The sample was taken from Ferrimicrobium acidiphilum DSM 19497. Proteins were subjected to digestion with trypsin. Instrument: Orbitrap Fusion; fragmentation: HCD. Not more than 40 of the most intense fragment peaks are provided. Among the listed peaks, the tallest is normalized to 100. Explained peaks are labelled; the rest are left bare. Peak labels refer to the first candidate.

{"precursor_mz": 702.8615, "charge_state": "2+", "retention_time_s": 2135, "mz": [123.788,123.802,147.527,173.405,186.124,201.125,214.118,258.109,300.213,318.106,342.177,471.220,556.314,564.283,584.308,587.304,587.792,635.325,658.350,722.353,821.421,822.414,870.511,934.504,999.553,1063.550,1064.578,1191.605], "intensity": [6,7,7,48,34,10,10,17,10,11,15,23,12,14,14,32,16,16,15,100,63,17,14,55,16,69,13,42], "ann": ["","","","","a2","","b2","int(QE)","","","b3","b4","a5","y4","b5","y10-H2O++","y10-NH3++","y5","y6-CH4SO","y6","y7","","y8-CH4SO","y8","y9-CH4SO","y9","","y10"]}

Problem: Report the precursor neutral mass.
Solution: 1403.708 Da, i.e. (m/z − 1.00728) × 2.

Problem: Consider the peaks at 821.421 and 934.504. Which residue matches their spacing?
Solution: The peaks are 113.083 apart, matching leucine or isoleucine (L/I) with residue mass 113.084.

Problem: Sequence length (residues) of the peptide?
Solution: Number of residues: 12.

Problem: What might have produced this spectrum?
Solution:
1) NVQELVSAM[+15.9949]LER, probability 0.99

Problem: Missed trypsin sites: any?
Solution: The peptide contains none.

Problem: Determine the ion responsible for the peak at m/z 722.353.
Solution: The signal at m/z 722.353 corresponds to y6, namely the last 6 residues (SAMLER), charge 1+.

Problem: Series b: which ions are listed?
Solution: b2, b3, b4 and b5.